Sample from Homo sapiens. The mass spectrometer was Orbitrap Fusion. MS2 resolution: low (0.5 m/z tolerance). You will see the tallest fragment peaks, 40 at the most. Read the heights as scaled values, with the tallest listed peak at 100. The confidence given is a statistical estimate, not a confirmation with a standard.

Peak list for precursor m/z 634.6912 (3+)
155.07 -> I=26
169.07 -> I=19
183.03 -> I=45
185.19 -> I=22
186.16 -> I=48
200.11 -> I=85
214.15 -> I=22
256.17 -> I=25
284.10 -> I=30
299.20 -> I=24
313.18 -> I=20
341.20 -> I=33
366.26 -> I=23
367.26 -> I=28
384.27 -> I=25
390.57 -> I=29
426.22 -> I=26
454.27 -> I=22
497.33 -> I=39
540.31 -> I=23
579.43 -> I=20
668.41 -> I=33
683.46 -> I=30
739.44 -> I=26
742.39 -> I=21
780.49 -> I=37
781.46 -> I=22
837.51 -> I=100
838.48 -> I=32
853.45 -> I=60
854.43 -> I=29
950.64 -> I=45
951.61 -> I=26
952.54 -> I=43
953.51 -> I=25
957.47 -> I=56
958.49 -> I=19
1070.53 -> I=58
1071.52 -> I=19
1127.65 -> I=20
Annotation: [(155.07, "y1"), (256.17, "y2"), (366.26, "y3-H2O"), (367.26, "y3-NH3"), (384.27, "y3"), (497.33, "y4"), (540.31, "b5"), (668.41, "b6"), (683.46, "y5"), (739.44, "b7"), (780.49, "y6"), (781.46, "y6 M+1"), (837.51, "y7"), (838.48, "y7 M+1"), (853.45, "b8"), (854.43, "b8 M+1"), (950.64, "y8"), (951.61, "y8 M+1"), (952.54, "b9"), (953.51, "b9 M+1")]
Possible identities:
- K[Label:13C(6)15N(2)]QFGAQANVIGPWIQTK[Label:13C(6)15N(2)] - 99%
Theoretical neutral mass: 1901.0494 Da | Share of listed intensity explained: 52% | Source protein: Alpha-actinin-1 (ACTN1, P12814) | Protein positions: 633-649 | Species: Homo sapiens | Precursor neutral mass: 1901.052 Da | Order not shown by the fragments: K1-A5